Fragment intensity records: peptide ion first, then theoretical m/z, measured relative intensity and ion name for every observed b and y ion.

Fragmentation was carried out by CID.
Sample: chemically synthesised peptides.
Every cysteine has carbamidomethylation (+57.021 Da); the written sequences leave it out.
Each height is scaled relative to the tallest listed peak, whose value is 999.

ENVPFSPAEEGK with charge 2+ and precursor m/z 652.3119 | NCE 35
244.093 90 b2
315.658 30 y6(2+)
333.177 30 y3
343.161 180 b3
462.219 10 y4
481.235 819 y9(2+)
530.769 80 y10(2+)
587.282 30 b5
630.309 210 y6
674.314 20 b6
717.341 180 y7
864.410 40 y8
961.463 999 y9
971.447 10 b9
1060.531 30 y10

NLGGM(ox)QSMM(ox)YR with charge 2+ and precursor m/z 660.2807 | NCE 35
228.134 176 b2
285.156 73 b3
338.182 88 y2
342.177 147 b4
485.218 162 y3
489.213 279 b5
518.206 44 y8(2+)
546.717 470 y9(2+)
603.259 397 y10(2+)
616.258 881 y4
617.271 309 b6
703.290 823 y5
704.303 338 b7
831.349 206 y6
835.344 29 b8
978.384 470 y7
982.379 44 b9
1035.406 309 y8
1092.427 999 y9
1145.442 220 b10

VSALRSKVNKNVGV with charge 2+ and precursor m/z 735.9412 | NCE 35
258.145 20 b3
274.176 10 y3
371.229 30 b4
371.732 20 b7(2+)
472.780 30 y9(2+)
516.314 40 y5
527.330 20 b5
542.335 180 b10(2+)
550.830 50 y10(2+)
599.357 70 b11(2+)
607.372 20 y11(2+)
614.362 70 b6
630.357 90 y6
642.891 70 y12(2+)
648.891 999 b12(2+)
677.402 529 b13(2+)
686.407 290 y13(2+)
742.457 30 b7
841.525 140 b8
857.520 10 y8
955.568 60 b9
1083.663 140 b10
1197.706 20 b11

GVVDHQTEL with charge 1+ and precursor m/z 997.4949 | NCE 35
490.251 50 y4
508.251 230 b5
627.310 240 y5
636.310 639 b6
737.358 350 b7
742.337 180 y6
841.405 150 y7
866.400 999 b8

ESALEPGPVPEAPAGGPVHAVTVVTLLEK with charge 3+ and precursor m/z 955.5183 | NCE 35
530.246 60 b5
844.491 30 y17(2+)
880.441 50 b9
993.057 190 y20(2+)
1042.591 20 y21(2+)
1091.118 60 y22(2+)
1106.536 20 b11
1119.628 30 y23(2+)
1168.155 999 y24(2+)
1232.676 50 y25(2+)

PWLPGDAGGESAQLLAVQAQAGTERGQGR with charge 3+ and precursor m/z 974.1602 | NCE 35
284.139 30 b2
397.223 50 b3
927.501 10 y18(2+)
1064.049 20 y21(2+)
1092.559 70 y22(2+)
1128.078 130 y23(2+)
1185.591 20 y24(2+)
1214.102 30 y25(2+)
1262.629 999 y26(2+)
1319.171 120 y27(2+)

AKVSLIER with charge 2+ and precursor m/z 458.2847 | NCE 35
175.119 40 y1
200.139 300 b2
299.208 170 b3
304.162 40 y2
386.240 30 b4
417.246 120 y3
422.766 110 y7(2+)
499.324 50 b5
530.330 100 y4
612.408 20 b6
617.362 699 y5
716.430 999 y6
741.451 30 b7

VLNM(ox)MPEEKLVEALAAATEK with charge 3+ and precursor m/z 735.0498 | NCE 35
276.155 29 y2
327.203 29 b3
377.203 257 y3
448.240 257 y4
452.243 29 y9(2+)
474.238 29 b4
501.777 86 y10(2+)
519.277 457 y5
544.759 114 b9(2+)
558.319 114 y11(2+)
590.314 514 y6
601.301 114 b10(2+)
605.279 143 b5
622.366 999 y12(2+)
650.836 200 b11(2+)
686.888 57 y13(2+)
702.331 114 b6
703.398 228 y7
715.357 257 b12(2+)
751.409 599 y14(2+)
774.436 171 y8
799.935 200 y15(2+)
807.417 714 b14(2+)
831.374 428 b7
842.936 913 b15(2+)
865.456 29 y16(2+)
878.455 628 b16(2+)
903.478 628 y9
913.973 542 b17(2+)
938.973 86 y17(2+)
960.417 29 b8
964.497 143 b18(2+)
995.995 171 y18(2+)
1002.547 143 y10
1029.018 29 b19(2+)
1052.537 57 y19(2+)
1088.511 200 b9
1115.631 57 y11
1201.596 114 b10

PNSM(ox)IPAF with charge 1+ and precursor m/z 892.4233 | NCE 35
299.135 70 b3
334.176 40 y3
446.170 210 b4
447.260 30 y4
559.254 999 b5
656.307 30 b6
681.328 20 y6
727.344 230 b7

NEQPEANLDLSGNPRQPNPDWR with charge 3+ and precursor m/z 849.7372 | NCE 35
361.198 30 y2
372.151 50 b3
583.297 40 y9(2+)
668.829 20 y11(2+)
669.284 10 b6
712.345 20 y12(2+)
768.887 70 y13(2+)
784.374 10 y6
818.390 20 b15(2+)
826.400 50 y14(2+)
882.942 40 y15(2+)
939.964 50 y16(2+)
975.482 30 y17(2+)
1040.004 10 y18(2+)
1088.530 999 y19(2+)
1094.007 40 b20(2+)
1152.559 110 y20(2+)

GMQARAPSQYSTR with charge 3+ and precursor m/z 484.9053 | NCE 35
175.119 20 y1
189.069 80 b2
276.167 10 y2
317.128 50 b3
327.664 20 y5(2+)
356.682 20 b7(2+)
363.199 50 y3
371.180 20 y6(2+)
388.165 20 b4
400.198 50 b8(2+)
419.706 60 y7(2+)
455.225 90 y8(2+)
464.227 150 b9(2+)
526.262 90 y4
533.275 60 y9(2+)
544.266 20 b5
545.759 40 b10(2+)
568.794 360 y10(2+)
589.275 20 b11(2+)
615.303 50 b6
632.823 999 y11(2+)
639.798 10 b12(2+)
654.321 40 y5
741.353 20 y6
799.388 10 b8
838.405 10 y7

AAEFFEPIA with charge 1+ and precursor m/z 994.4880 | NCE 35
300.192 30 y3
419.193 40 b4
429.234 50 y4
566.261 90 b5
576.303 30 y5
695.304 999 b6
723.371 30 y6
792.356 60 b7
852.414 40 y7
905.440 569 b8